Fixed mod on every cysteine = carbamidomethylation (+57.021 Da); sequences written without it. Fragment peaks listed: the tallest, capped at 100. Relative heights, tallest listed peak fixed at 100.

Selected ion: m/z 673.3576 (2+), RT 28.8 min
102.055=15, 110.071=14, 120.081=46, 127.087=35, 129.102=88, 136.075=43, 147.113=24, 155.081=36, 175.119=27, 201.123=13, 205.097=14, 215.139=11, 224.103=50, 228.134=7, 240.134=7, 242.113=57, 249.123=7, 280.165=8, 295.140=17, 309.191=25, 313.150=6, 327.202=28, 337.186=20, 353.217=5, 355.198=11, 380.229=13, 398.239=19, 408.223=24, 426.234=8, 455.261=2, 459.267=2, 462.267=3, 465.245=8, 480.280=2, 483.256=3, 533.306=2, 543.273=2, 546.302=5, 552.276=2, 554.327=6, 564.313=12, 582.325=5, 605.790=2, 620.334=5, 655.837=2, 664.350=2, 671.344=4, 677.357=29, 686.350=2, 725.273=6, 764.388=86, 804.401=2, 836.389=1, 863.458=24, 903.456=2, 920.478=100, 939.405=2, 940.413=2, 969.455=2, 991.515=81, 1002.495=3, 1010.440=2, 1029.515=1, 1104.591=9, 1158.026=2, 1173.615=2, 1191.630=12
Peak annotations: y1 175.119, y4 462.267, y5 533.306, y6 620.334, y7 677.357, y8 764.388, y9 863.458, y10 920.478, y11 991.515, y12 1104.591, y13 1191.630, b2 155.081, b3 242.113, b4 355.198, b5 426.234, b6 483.256, b7 582.325, y10-NH3 903.456, y13-H2O 1173.615, b3-H2O 224.103, b4-H2O 337.186, b5-H2O 408.223, b6-H2O 465.245, b7-H2O 564.313, a2 127.087, a4 327.202, a5 398.239, a6 455.261, a7 554.327, precursor-H2O^2+ 664.350, int. SL 201.123, int. AGV 228.134
Peptide call: GPSLAGVSGSASSIR
Confidence: 99%
Other contenders: none found
Elemental formula: C55H96N18O21 | Calculated mass: 1344.6997 Da | Mass error: +0.7 ppm | Explained intensity: 65% | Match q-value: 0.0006 | Source protein: Keratin 36 (KRT36, A0A452FUX2) | Residues: 39-53 | Protein's organism: Capra hircus | Precursor neutral mass: 1344.701 Da | Stretches of unproven order: G1-P2, S12-I14

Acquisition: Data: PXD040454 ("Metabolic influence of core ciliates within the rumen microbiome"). The sample comes from Capra hircus. Genome-centric metaproteomics of rumen fluid from lactating cattle and goats fed a control diet or a diet supplemented with corn oil and wheat starch, to describe the metabolic niches of rumen protozoa (ciliates) relative to bacteria and their link to methane emission. This dataset holds goat rumen fluid metaproteomes. Experimental condition: material: rumen fluid. Enzyme used for proteolysis: trypsin. Spectrometer: Q Exactive HF.